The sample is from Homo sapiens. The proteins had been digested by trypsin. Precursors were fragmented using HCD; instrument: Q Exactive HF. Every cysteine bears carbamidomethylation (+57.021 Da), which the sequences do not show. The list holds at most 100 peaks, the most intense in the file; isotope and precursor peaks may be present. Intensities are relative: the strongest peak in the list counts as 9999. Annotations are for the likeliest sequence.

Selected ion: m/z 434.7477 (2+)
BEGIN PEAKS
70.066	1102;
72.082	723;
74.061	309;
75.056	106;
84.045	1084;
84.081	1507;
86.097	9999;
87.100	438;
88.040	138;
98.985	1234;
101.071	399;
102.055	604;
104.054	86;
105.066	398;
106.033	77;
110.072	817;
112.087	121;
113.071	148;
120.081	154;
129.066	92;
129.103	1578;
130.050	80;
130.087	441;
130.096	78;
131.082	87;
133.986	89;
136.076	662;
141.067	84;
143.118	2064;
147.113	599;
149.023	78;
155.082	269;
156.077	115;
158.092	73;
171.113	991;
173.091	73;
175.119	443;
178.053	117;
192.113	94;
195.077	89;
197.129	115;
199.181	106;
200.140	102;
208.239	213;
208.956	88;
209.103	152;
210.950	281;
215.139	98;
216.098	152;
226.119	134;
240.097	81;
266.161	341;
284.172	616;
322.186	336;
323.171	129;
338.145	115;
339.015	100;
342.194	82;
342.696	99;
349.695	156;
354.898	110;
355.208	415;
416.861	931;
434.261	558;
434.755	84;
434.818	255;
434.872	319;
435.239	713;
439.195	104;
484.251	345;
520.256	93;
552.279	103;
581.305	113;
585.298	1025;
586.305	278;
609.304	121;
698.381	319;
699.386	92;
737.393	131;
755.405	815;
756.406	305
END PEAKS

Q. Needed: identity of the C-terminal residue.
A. Lysine (K).

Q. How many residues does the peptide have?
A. The peptide has 8 residues.

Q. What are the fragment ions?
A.
86.097: imm L/I
143.118: a2
129.103: y1-H2O
84.081: imm K-NH3
84.045: imm E-H2O
585.298: y5
171.113: b2
110.072: imm H
755.405: y7
284.172: y2
102.055: imm E
147.113: y1
130.087: y1-NH3
87.100: imm L/I 13C
355.208: y3
484.251: y4
266.161: y2-H2O
698.381: y6
74.061: imm T
756.406: y7 13C
586.305: y5 13C
349.695: y6(2+)
209.103: int. AH
737.393: y7-H2O
338.145: int. EAH
197.129: int. LT-H2O
439.195: int. TEAH
215.139: int. LT
699.386: y6 13C

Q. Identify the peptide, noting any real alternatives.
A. LGLTEAHK
Confidence: confident, 99%

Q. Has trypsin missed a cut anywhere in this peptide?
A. No site was missed.

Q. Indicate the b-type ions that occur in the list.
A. b2.

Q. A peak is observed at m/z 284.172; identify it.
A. m/z 284.172 is labelled y2, which refers to the last 2 residues (HK), charge 1+.

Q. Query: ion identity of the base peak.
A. The m/z 86.097 peak is imm L/I, meaning the immonium ion of leucine or isoleucine.